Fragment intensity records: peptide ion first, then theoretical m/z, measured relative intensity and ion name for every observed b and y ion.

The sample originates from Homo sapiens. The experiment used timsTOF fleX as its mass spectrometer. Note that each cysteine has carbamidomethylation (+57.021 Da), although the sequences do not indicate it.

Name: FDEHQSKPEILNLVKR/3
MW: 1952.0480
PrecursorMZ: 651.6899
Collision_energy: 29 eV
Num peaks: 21
402.282 48 y3+
515.366 33 y4+
529.204 39 b4+
541.340 70 y9++
606.288 100 b10++
629.409 62 y5+
648.904 79 y11++
657.263 90 b5+
662.830 77 b11++
712.933 58 y12++
742.493 52 y6+
744.295 26 b6+
781.462 57 y13++
845.984 50 y14++
855.577 57 y7+
872.390 31 b7+
984.620 25 y8+
1081.673 52 y9+
1098.485 52 b9+
1211.569 36 b10+
1438.696 25 b12+

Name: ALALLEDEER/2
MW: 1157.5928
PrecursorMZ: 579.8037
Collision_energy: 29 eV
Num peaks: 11
256.166 59 b3+
369.250 19 b4+
433.204 56 y3+
482.334 39 b5+
548.231 34 y4+
611.376 50 b6+
677.274 36 y5+
790.358 49 y6+
903.442 61 y7+
974.479 100 y8+
1087.563 37 y9+

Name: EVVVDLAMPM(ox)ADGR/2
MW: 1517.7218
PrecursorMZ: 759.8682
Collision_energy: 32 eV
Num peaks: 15
328.187 32 b3+
418.204 33 y4+
427.255 40 b4+
542.282 35 b5+
565.240 45 y5+
655.366 32 b6+
662.293 100 y6+
726.403 22 b7+
793.333 95 y7+
857.444 27 b8+
864.370 56 y8+
977.454 17 y9+
1092.481 30 y10+
1191.550 31 y11+
1290.618 5 y12+

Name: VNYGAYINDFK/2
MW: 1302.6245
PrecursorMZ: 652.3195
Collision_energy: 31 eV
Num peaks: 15
377.182 23 b3+
409.208 19 y3+
434.203 4 b4+
505.241 13 b5+
523.251 11 y4+
636.335 75 y5+
668.304 30 b6+
781.388 13 b7+
799.398 75 y6+
870.436 52 y7+
895.431 20 b8+
927.457 100 y8+
1010.458 21 b9+
1090.520 61 y9+
1204.563 17 y10+

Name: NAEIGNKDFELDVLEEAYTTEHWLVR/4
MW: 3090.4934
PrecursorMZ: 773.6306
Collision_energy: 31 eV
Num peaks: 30
315.130 46 b3+
420.230 75 y6++
428.214 48 b4+
521.277 47 y8++
559.759 46 b10++
573.351 60 y4+
599.278 53 b6+
602.809 45 y9++
616.301 64 b11++
638.328 14 y10++
673.815 44 b12++
702.849 66 y11++
723.349 49 b13++
727.373 48 b7+
767.370 100 y12++
823.912 59 y13++
839.452 21 y6+
842.400 19 b8+
873.446 63 y14++
930.960 60 y15++
940.500 50 y7+
987.502 39 y16++
989.469 7 b9+
1041.548 21 y8+
1118.511 21 b10+
1183.071 53 y19++
1204.611 53 y9+
1346.622 28 b12+
1404.691 16 y11+
1445.691 16 b13+

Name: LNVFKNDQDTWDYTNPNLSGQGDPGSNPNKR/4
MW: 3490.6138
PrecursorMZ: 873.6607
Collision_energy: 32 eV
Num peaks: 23
327.203 60 b3+
435.233 91 y8++
521.257 57 y10++
537.764 38 b9++
588.288 50 b10++
657.313 100 y13++
681.328 56 b11++
738.841 54 b12++
819.403 46 y16++
820.373 62 b13++
869.459 38 y8+
870.897 50 b14++
876.425 62 y17++
926.948 18 y18++
927.918 50 b15++
959.495 42 b8+
976.445 36 b16++
1008.480 83 y19++
1041.507 33 y10+
1065.994 54 y20++
1159.033 46 y21++
1175.569 38 b10+
1361.648 21 b11+

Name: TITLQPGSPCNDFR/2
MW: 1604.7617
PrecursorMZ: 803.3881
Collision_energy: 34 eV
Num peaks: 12
316.187 52 b3+
322.187 60 y2+
429.271 35 b4+
557.329 51 b5+
654.382 72 b6+
798.436 27 b8+
808.341 31 y6+
895.373 12 y7+
952.394 10 y8+
1049.447 100 y9+
1177.505 25 y10+
1290.590 45 y11+

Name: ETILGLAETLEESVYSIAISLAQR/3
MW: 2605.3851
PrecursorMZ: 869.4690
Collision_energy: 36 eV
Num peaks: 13
231.098 47 b2+
487.299 10 y4+
514.287 34 b5+
574.331 46 y5+
627.371 100 b6+
687.415 59 y6+
698.408 24 b7+
758.452 35 y7+
871.536 26 y8+
928.499 39 b9+
958.568 37 y9+
1121.631 22 y10+
1299.668 10 b12+

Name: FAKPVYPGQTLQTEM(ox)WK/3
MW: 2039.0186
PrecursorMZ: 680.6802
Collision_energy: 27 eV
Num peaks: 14
430.737 75 b8++
494.766 66 b9++
545.290 51 b10++
590.787 45 y9++
601.832 100 b11++
609.270 8 y4+
667.824 73 y11++
706.392 56 b6+
710.318 44 y5+
838.376 58 y6+
951.460 9 y7+
988.525 66 b9+
1052.508 37 y8+
1089.573 30 b10+

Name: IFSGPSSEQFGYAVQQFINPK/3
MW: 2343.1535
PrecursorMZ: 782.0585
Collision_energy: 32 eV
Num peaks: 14
358.208 64 y3+
471.293 27 y4+
618.361 100 y5+
746.420 78 y6+
805.373 74 b8+
874.478 64 y7+
933.431 29 b9+
973.547 58 y8+
1042.508 26 y19++
1044.584 31 y9+
1137.521 36 b11+
1207.647 57 y10+
1264.668 40 y11+
1371.622 73 b13+

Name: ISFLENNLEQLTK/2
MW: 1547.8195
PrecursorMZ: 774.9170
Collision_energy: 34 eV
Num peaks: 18
248.160 64 y2+
348.192 34 b3+
461.276 100 b4+
489.303 90 y4+
590.318 56 b5+
618.346 53 y5+
704.361 61 b6+
731.430 79 y6+
818.404 70 b7+
845.473 53 y7+
931.488 36 b8+
959.516 67 y8+
1060.531 36 b9+
1088.558 58 y9+
1188.589 47 b10+
1201.642 75 y10+
1301.674 22 b11+
1435.743 46 y12+

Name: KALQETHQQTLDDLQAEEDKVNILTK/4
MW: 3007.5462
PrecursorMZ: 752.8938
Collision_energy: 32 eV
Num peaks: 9
532.778 97 b9++
570.325 41 b5+
750.917 100 y13++
754.871 84 b13++
808.430 44 b7+
865.944 43 y15++
936.490 42 b8+
1059.604 56 y9+
1259.684 36 y11+